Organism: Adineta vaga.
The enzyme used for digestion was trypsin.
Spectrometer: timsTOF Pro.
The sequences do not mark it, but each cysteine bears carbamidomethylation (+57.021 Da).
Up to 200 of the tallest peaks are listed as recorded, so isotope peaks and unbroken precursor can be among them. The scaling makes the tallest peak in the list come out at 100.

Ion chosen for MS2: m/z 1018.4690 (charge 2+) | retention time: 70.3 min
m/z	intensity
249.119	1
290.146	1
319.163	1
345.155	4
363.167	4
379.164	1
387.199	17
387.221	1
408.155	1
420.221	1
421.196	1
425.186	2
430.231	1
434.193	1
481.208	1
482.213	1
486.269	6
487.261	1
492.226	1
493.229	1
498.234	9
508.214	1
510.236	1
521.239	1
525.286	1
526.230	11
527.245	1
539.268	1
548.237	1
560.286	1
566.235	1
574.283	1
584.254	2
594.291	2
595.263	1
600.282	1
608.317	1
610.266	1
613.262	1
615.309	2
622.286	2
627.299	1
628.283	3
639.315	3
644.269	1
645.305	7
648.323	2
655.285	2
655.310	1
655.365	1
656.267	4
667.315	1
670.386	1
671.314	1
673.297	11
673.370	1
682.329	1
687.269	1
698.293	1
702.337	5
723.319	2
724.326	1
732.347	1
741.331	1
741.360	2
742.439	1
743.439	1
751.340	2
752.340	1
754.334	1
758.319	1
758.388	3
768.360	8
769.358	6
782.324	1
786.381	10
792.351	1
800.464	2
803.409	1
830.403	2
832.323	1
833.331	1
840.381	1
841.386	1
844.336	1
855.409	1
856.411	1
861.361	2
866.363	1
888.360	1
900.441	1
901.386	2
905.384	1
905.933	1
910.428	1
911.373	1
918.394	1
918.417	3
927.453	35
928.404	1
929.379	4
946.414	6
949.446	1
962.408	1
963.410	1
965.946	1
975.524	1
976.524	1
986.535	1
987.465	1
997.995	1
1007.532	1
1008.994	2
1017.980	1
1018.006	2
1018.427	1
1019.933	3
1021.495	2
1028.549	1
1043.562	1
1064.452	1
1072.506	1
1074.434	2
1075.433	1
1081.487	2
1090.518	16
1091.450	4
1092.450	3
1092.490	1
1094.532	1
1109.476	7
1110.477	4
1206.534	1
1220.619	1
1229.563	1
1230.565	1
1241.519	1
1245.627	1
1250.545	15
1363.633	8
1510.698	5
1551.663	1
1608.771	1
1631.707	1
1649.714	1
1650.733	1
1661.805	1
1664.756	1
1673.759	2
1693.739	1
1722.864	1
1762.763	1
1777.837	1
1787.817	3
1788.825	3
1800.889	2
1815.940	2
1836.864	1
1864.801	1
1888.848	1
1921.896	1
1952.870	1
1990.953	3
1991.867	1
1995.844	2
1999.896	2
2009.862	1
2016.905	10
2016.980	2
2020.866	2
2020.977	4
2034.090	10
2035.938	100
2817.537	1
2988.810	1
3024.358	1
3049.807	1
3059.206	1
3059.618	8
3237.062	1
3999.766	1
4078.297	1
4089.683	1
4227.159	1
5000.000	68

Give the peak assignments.
  290.15 y2 +DR
  387.20 y3 +P
  486.27 y4 +V
  615.31 y5 +E
  702.34 y6 +S
  830.40 y7 +Q
  927.45 y8 +P
  1090.52 y9 +Y
  1250.55 y10 +C
  1363.63 y11 +L
  1510.70 y12 +F
  1673.76 y13 +Y
  1787.82 y14 +N
  1888.85 y15 +T
  363.17 b3 +FTN
  526.23 b4 +Y
  673.30 b5 +F
  786.38 b6 +L
  946.41 b7 +C
  1109.48 b8 +Y
  1206.53 b9 +P
  1649.71 b13
  910.43 y8-NH3
  1072.51 y9-H2O
  345.16 b3-H2O
  508.21 b4-H2O
  655.29 b5-H2O
  656.27 b5-NH3
  928.40 b7-H2O
  929.38 b7-NH3
  1631.71 b13-H2O
  498.23 a4
  645.31 a5
  758.39 a6
  918.42 a7
  1081.49 a8
  379.16 internal TNY
  584.25 internal YFLC
  1110.48 b8 isotope
  1788.83 y14 isotope

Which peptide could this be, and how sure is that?
FTNYFLCYPQSEVPDR
Conf.: high

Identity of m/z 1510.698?
Peak at m/z 1510.698, assigned y12: the last 12 residues (FLCYPQSEVPDR), charge 1+.

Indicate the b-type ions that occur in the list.
b3, b4, b5, b6, b7, b8, b9 and b13.

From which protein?
lactoylglutathione lyase (BJG266_LOCUS39304, A0A816CQG8, Adineta steineri), residues 123 to 138; number of other genes with the same peptide: 2.

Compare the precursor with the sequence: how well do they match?
With a calculated m/z of 1018.4646, the error comes to +4.4 ppm.